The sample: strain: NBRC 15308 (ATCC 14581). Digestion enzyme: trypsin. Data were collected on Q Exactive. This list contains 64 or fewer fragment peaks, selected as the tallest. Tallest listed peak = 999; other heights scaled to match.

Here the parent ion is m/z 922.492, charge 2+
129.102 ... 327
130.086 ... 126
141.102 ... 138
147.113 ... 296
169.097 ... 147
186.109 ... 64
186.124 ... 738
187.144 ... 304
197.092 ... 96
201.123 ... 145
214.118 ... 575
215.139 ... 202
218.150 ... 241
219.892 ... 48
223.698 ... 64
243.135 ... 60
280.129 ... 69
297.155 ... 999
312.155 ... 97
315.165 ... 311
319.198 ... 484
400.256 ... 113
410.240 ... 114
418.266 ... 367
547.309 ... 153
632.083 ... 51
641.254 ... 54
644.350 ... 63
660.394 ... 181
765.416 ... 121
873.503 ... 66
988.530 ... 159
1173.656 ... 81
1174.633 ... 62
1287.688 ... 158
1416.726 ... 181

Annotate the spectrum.
- y1, 147.113
- y2, 218.150
- y3, 319.198
- y4, 418.266
- y5, 547.309
- y6, 660.394
- y8, 873.503
- y9, 988.530
- y11, 1173.656
- y12, 1287.688
- y12(2+), 644.350
- y13, 1416.726
- y14(2+), 765.416
- b2, 214.118
- b3, 315.165
- y1-18, 129.102
- y1-17, 130.086
- y2-17, 201.123
- y4-18, 400.256
- b2-17, 197.092
- b3-18, 297.155
- b4-18, 410.240
- a2, 186.124
- internal TI-28, 187.144
- internal TI, 215.139
- internal IE, 243.135

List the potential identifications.
1. NVTIENGKDNVLEVTAK [very strong]

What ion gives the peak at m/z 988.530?
mz=988.530; ion=y9; description=the last 9 residues (DNVLEVTAK), charge 1+

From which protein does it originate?
Y Y Y domain protein (BG04_3413, A0A0B6AL63), residues 48 to 64.

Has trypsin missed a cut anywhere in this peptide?
The peptide has 1, after K8.